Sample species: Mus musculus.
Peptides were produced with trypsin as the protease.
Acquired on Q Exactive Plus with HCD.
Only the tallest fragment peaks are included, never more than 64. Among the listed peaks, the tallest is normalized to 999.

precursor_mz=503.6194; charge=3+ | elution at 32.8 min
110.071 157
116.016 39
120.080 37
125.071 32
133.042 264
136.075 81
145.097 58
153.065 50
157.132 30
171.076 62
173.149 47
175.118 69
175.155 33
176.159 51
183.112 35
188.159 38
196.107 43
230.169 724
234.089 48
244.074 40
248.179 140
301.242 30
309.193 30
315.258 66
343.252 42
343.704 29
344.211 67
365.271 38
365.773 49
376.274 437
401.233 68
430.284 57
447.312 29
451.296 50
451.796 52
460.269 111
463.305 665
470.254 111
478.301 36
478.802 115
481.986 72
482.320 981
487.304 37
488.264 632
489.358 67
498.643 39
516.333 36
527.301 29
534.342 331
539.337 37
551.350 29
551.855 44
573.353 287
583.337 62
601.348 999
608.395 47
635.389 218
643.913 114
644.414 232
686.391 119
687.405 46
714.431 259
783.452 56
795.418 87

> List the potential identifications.
(+229.16)-NGSLIC(+57.02)TASK(+229.16)
Est. probability: 99%

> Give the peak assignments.
601.35 -> b4, 230.17 -> tag ion, 463.31 -> y2, 488.26 -> b3, 376.27 -> y1, 534.34 -> y3, 573.35 -> a4, 133.04 -> Imm-C(cam), 714.43 -> b5, 635.39 -> y4, 460.27 -> a3, 470.25 -> b3-H2O, 795.42 -> y5, 401.23 -> b2, 344.21 -> b1, 583.34 -> b4-H2O, 516.33 -> y3-H2O, 309.19 -> y4-H2O²⁺

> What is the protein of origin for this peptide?
Coronin-1C (Coro1c, Q9WUM4), residues 185 to 194.

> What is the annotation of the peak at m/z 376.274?
You are looking at y1 at m/z 376.274, which corresponds to the last residue (K), charge 1+.